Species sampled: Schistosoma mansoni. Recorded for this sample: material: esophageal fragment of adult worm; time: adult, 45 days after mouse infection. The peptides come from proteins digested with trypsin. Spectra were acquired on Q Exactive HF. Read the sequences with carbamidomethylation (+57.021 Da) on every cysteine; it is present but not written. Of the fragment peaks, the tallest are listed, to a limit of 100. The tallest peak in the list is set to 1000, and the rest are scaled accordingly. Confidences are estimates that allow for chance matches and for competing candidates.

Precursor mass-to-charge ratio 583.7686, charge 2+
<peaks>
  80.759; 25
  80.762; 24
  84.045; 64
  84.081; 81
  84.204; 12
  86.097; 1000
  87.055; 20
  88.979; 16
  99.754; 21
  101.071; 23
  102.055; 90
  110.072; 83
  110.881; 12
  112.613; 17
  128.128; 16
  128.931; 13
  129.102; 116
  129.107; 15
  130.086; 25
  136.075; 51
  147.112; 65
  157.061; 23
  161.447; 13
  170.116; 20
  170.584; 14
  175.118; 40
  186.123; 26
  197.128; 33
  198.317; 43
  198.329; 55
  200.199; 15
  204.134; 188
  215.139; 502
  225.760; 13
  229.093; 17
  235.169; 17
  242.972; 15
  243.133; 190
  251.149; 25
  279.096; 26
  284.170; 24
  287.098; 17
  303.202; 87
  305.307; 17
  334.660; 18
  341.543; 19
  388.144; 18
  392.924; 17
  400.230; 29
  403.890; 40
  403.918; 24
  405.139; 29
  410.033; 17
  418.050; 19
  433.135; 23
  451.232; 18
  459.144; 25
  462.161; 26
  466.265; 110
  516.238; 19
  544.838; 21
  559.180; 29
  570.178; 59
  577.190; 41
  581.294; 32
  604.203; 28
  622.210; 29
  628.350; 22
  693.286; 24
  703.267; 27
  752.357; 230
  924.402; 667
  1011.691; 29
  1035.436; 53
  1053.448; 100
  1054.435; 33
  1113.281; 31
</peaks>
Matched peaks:
m/z 147.112: y1
m/z 204.134: y2
m/z 303.202: y3
m/z 466.265: y4
m/z 581.294: y5
m/z 752.357: y7
m/z 924.402: y9
m/z 1053.448: y10
m/z 243.133: b2
m/z 129.102: y1-H2O
m/z 130.086: y1-NH3
m/z 186.123: y2-H2O
m/z 1035.436: y10-H2O
m/z 215.139: a2
m/z 279.096: int. DY
m/z 287.098: int. DGN
m/z 84.045: E-H2O immonium
m/z 84.081: K-NH3 immonium
m/z 86.097: L/I immonium
m/z 87.055: N immonium
m/z 102.055: E immonium
m/z 136.075: Y immonium
Interpretation: LEGDGNDYVGK, firm
PTMs: none
Error: -2.1 ppm
Intensity explained: 73%
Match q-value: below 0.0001
Residues the ladder does not order: G3-D4, G5-N6